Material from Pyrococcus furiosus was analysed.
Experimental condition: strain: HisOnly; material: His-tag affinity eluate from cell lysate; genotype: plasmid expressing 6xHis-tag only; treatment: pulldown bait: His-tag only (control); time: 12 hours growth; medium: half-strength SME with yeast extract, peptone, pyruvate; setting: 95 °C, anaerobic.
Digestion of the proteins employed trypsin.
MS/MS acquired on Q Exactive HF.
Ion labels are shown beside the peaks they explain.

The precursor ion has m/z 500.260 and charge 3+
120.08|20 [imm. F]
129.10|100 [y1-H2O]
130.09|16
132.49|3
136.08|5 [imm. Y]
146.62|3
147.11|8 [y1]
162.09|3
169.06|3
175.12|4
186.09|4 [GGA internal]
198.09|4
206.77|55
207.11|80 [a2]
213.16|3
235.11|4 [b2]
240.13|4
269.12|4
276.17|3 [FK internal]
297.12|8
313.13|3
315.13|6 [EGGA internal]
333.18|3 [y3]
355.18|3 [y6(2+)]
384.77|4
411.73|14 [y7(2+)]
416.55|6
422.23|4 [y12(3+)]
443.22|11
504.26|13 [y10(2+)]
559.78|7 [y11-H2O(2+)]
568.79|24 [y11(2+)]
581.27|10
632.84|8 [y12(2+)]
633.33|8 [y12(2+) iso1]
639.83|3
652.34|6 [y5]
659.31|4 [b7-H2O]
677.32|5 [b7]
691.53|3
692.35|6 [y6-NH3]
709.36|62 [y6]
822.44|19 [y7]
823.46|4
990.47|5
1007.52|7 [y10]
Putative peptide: SFKEGGALGYRGEK (0.99)
PTMs: none
Chemical formula: C66H103N19O21
Calculated mass: 1497.7576 Da
Backbone bonds with an ion: 8 of 13
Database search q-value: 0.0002
From protein: Large ribosomal subunit protein uL30 (rpl30, Q9HH78)
Observed mass: 1497.758 Da
Residues the ladder does not order: S1-F2, G5-A7, Y10-R11, G12-E13